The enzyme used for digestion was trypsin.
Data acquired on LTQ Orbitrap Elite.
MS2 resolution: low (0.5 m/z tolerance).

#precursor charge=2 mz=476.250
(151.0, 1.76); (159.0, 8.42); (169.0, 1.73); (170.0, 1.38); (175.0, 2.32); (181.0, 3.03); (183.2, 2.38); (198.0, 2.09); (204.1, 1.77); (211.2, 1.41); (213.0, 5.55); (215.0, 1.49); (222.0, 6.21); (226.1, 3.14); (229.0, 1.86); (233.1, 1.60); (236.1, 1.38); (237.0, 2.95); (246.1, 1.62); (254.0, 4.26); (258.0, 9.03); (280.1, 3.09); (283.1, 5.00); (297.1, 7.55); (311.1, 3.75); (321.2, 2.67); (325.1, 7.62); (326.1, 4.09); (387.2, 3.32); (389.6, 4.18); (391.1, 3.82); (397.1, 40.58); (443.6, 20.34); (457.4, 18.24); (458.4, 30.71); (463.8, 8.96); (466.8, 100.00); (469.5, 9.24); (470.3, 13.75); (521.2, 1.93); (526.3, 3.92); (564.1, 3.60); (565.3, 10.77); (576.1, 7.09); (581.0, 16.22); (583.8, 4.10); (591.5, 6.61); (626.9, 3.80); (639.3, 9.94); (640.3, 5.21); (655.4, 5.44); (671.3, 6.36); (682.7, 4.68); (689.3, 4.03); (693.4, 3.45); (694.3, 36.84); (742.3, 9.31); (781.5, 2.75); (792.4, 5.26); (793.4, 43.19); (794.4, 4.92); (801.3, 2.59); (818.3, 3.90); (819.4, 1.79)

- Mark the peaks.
  321.2 -> y3, 565.3 -> y5, 694.3 -> y6, 793.4 -> y7, 397.1 -> y7++, 159.0 -> b2, 258.0 -> b3, 387.2 -> b4, 801.3 -> b8, 466.8 -> parent-H2O++, 794.4 -> y7 isotope

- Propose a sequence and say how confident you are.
  SAVEDEGLK(+4.03)
Assignment confidence: 0.98

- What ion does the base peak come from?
  You are looking at parent-H2O++ at m/z 466.8, which corresponds to the whole peptide after loss of water.

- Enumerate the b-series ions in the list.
  b2, b3, b4 and b8.